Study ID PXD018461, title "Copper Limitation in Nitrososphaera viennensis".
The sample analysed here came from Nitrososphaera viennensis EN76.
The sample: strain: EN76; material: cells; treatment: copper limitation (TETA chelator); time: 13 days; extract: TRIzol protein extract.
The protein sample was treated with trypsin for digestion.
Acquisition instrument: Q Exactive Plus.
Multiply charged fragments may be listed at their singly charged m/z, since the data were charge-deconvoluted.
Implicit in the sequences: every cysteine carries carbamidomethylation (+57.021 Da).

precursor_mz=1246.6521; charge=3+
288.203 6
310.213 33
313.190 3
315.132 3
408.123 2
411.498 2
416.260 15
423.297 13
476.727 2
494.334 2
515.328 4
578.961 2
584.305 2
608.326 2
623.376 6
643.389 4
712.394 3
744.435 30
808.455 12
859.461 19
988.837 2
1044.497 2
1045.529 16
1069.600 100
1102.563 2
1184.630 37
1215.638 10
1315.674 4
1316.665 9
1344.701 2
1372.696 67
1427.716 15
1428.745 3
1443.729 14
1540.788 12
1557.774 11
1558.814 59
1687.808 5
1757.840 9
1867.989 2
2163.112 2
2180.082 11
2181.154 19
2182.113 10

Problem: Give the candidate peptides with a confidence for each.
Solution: AQLAAEKFADGIETIPIVLAENAGMDPLDTQVQLR, 99%

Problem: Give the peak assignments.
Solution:
1069.600	y9
1372.696	y12
1558.814	b15
1184.630	y10
310.213	internal PIV
744.435	y6
2181.154	b21
859.461	b8
1045.529	b10
1427.716	b14-H2O
416.260	y3
1443.729	y13
423.297	internal IPIV
1540.788	b15-H2O
1557.774	y14
1215.638	b12
1757.840	y16
288.203	y2
623.376	internal PIVLAE
1315.674	y11
643.389	y5
515.328	y4
712.394	b7
313.190	b3
315.132	internal AEN
1867.989	b18
2163.112	y20-NH3
494.334	internal PIVLA
1102.563	b11
1344.701	b13
584.305	b6
608.326	b12++

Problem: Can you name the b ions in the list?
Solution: b3, b6, b7, b8, b10, b11, b12, b13, b15, b18 and b21.